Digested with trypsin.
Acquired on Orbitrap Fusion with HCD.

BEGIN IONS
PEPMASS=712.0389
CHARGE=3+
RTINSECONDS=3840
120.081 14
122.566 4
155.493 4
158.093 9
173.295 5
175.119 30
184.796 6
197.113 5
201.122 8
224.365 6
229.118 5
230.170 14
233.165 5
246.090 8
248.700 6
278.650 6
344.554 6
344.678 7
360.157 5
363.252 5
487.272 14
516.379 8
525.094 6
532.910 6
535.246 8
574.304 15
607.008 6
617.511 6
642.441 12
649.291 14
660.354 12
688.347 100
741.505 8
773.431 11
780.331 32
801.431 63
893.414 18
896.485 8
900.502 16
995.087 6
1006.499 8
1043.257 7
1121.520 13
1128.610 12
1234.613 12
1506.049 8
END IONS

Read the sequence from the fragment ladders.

The neutral mass of the precursor (m/z 712.0389, 3+) is 2133.095 Da.

y ladder, starting at 19.018 for water plus a proton, read from the C-terminus:
y1 175.119: +156.101 = R
y? 535.246: +360.127 = a gap that this step does not resolve
y? 649.291: +114.045 = N
y? 780.331: +131.040 = M
y? 893.414: +113.083 = L/I
y? 1006.499: +113.085 = L/I
y? 1121.520: +115.021 = D
y? 1234.613: +113.093 = L/I
From: last y ion; to: whole peptide (MH+); difference: 899.49 = a gap that this step does not resolve

b ladder, starting at 1.007 for a proton, read from the N-terminus:
b? 487.272: +486.265 = perhaps A + W, or C(+57.02) + P, or E + Q, after taking off the terminal +229.16 (order unknown)
b? 574.304: +87.032 = S
b? 688.347: +114.043 = N
b? 801.431: +113.084 = L/I
b? 900.502: +99.071 = V
b? 1128.610: +228.108 = perhaps D + L/I, or E + V, or M + P (order unknown)

Reading, N- to C-terminus: {486.265}SNLVLDLLMN{360.127}R (unresolved stretches are given as masses). Leu and Ile weigh the same, so both are written L.

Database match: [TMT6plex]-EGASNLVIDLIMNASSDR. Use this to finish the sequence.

486.265 = [TMT6plex]-EGA (calculated 486.264)
360.127 = ASSD (calculated 360.128)
Whole peptide: calculated 2133.094 Da, measured 2133.095.

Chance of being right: 0.99
Fragment matches:
m/z 688.35: b5
m/z 801.43: b6
m/z 780.33: y7
m/z 175.12: y1
m/z 893.41: y8
m/z 900.50: b7
m/z 574.30: b4
m/z 649.29: y6
m/z 487.27: b3
m/z 230.17: intact tag
m/z 1121.52: y10
m/z 660.35: a5
m/z 1234.61: y11
m/z 1128.61: b9
m/z 773.43: a6
m/z 158.09: y1-NH3
m/z 1006.50: y9
m/z 535.25: y5
m/z 201.12: int ID-CO
m/z 246.09: int MN
m/z 229.12: int ID